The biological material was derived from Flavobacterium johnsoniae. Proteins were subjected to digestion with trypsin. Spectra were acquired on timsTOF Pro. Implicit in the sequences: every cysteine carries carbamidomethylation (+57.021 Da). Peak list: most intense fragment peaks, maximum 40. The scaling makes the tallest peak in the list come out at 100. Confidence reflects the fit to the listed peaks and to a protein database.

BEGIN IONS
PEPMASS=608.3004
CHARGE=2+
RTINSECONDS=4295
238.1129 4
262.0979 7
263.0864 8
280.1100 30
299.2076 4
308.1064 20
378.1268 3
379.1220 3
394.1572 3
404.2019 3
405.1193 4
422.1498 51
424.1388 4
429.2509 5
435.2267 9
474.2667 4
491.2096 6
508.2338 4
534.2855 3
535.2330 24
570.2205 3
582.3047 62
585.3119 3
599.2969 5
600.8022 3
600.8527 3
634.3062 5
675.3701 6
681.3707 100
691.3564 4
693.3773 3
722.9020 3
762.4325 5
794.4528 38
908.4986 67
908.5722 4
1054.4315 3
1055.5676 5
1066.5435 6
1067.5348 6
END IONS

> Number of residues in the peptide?
Peptide length = 9 residues.

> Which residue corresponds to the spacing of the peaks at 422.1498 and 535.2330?
Delta = 113.0832; match: leucine or isoleucine (L/I) (residue mass 113.0841).

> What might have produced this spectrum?
CFNIVFYPR
Posterior probability: 0.99

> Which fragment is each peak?
582.3047 y4
681.3707 y5
794.4528 y6
908.4986 y7
1055.5676 y8
308.1064 b2
422.1498 b3
535.2330 b4
634.3062 b5
405.1193 b3-NH3
280.1100 a2
394.1572 a3
599.2969 prec-H2O^2+

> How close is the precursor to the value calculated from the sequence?
theoretical_mz=608.3026; error=-3.6 ppm.

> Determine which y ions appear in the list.
y4, y5, y6, y7 and y8.

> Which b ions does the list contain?
b2, b3, b4 and b5.